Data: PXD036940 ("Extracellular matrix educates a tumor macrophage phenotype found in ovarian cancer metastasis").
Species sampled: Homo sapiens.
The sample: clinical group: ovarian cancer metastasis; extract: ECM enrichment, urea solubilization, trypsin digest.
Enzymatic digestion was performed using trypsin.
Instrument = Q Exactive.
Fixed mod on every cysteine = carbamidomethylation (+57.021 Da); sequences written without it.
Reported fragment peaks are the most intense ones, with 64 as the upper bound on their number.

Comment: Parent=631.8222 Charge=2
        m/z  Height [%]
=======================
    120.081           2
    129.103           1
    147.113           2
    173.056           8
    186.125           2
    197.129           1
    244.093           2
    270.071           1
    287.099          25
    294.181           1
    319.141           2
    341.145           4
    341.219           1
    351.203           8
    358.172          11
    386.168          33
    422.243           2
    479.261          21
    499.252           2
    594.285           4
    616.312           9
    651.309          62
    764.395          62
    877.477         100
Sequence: (+43.01)-ENVLIGDGAGFK
Confidence: 0.90
Runners-up: none close
PTMs: carbamylation on the N-terminus | Molecular formula: C55H87N15O19 | Monoisotopic mass: 1261.6303 Da | Error: -0.3 ppm | Cleavages seen: 11 of 11 | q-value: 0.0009 | Neutral mass: 1261.630 Da | Residues whose order the peaks leave open: none
Interpreted peaks: {"147.11": "y1", "294.18": "y2", "351.20": "y3", "422.24": "y4", "479.26": "y5", "594.29": "y6", "651.31": "y7", "764.40": "y8", "877.48": "y9", "173.06": "b1", "287.10": "b2", "386.17": "b3", "499.25": "b4", "129.10": "y1-H2O", "270.07": "b2-NH3", "358.17": "a3", "244.09": "int. DGA", "120.08": "Imm-F"}